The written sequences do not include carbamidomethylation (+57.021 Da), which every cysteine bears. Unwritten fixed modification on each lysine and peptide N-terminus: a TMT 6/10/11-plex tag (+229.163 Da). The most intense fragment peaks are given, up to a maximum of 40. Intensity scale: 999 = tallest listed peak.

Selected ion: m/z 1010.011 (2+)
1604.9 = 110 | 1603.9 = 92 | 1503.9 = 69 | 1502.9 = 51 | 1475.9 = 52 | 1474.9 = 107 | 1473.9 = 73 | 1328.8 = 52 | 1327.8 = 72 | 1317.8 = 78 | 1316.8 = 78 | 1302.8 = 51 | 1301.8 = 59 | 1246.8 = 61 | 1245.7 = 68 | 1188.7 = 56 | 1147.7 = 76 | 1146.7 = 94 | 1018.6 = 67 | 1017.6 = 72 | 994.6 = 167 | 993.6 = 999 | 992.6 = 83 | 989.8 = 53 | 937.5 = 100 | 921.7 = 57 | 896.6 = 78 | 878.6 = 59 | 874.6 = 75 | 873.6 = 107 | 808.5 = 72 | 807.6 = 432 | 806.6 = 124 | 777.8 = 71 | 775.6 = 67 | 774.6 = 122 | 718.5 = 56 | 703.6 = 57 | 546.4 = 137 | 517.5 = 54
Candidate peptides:
1) WTWAVEWLGDELER: 0.99
Mods: only the fixed ones; Molecular formula: C92[13C]4H136N21[15N]O26; Calculated monoisotopic mass: 2018.0101 Da; Intensity explained: 38%; Cleavages seen: 9 of 13; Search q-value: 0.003; Precursor neutral mass: 2018.007 Da
What each peak is:
1604.9 = 110 = y13 13C | 1603.9 = 92 = y13 | 1503.9 = 69 = unassigned | 1502.9 = 51 = y12 | 1475.9 = 52 = unassigned | 1474.9 = 107 = unassigned | 1473.9 = 73 = b10 | 1328.8 = 52 = unassigned | 1327.8 = 72 = unassigned | 1317.8 = 78 = y11 13C | 1316.8 = 78 = y11 | 1302.8 = 51 = b8 13C | 1301.8 = 59 = b8 | 1246.8 = 61 = y10 13C | 1245.7 = 68 = y10 | 1188.7 = 56 = b7 | 1147.7 = 76 = y9 13C | 1146.7 = 94 = y9 | 1018.6 = 67 = unassigned | 1017.6 = 72 = y8 | 994.6 = 167 = unassigned | 993.6 = 999 = unassigned | 992.6 = 83 = unassigned | 989.8 = 53 = unassigned | 937.5 = 100 = unassigned | 921.7 = 57 = unassigned | 896.6 = 78 = unassigned | 878.6 = 59 = unassigned | 874.6 = 75 = b5 13C | 873.6 = 107 = b5 | 808.5 = 72 = unassigned | 807.6 = 432 = unassigned | 806.6 = 124 = unassigned | 777.8 = 71 = unassigned | 775.6 = 67 = b4 13C | 774.6 = 122 = b4 | 718.5 = 56 = y6 | 703.6 = 57 = b3 | 546.4 = 137 = y4 | 517.5 = 54 = b2

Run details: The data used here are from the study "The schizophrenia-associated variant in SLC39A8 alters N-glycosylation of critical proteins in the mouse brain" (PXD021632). Experimental condition: organism: Mus musculus; material: cerebral cortex; time: adult; extract: N-glycopeptides (HILIC and multi-lectin enrichment, PNGase F deglycosylated); fraction: 11. Protein digestion was performed with trypsin. Instrument and fragmentation method: Orbitrap Fusion Lumos, CID. Fragment masses are of low resolution, good to about 0.5 m/z.